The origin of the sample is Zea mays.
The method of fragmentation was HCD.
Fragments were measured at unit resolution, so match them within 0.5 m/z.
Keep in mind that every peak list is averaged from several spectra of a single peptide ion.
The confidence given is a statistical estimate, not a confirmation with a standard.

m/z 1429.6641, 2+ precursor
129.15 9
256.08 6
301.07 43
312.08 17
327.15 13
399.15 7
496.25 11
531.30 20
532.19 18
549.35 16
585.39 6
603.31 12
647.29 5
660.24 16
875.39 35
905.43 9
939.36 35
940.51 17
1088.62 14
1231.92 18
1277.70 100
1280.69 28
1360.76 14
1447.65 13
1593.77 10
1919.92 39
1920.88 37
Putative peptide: NWFTFNEPQTFSSFSYGTGIFAPGR
Probability correct: 90%
Elemental formula: C135H180N32O38; Monoisotopic mass: 2857.3136 Da; Matched intensity: 50%; Cleavages seen: 6 of 24
Peak identities:
301.07  b2
312.08  y3-NH3
531.30  b4-H2O
549.35  b4
660.24  y6
875.39  y9
939.36  b7
940.51  b7 isotope
1593.77  y15
1919.92  y18
1920.88  y18 isotope